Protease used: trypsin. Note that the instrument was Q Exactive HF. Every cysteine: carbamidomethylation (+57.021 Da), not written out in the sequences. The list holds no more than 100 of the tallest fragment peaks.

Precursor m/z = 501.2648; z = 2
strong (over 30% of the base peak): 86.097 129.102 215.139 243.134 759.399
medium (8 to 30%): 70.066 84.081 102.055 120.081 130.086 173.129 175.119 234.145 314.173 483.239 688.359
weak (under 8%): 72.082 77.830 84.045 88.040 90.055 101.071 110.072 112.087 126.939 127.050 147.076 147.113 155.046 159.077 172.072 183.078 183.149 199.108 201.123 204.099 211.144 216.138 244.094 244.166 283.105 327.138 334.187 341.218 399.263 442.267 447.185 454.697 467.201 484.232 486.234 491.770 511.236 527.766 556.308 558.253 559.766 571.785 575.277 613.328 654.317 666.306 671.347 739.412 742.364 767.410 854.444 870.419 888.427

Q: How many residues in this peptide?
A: The peptide is 10 residues long.

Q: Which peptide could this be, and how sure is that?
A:
  LEALKENGGA | almost certain

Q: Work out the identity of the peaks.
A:
84.045: imm. E-H2O
84.081: imm. K-NH3
86.097: imm. L/I
90.055: y1
102.055: imm. E
147.076: y2
172.072: internal NG
204.099: y3
215.139: a2
243.134: b2
244.094: internal EN
314.173: b3
334.187: b6-NH3(2+)
442.267: internal EALK
447.185: y5
558.253: y6-NH3
575.277: y6
671.347: y7-NH3
688.359: y7
742.364: y8-NH3
759.399: y8
870.419: y9-H2O
888.427: y9

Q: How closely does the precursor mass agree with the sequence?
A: Calculated m/z 501.2667 implies an error of -3.9 ppm.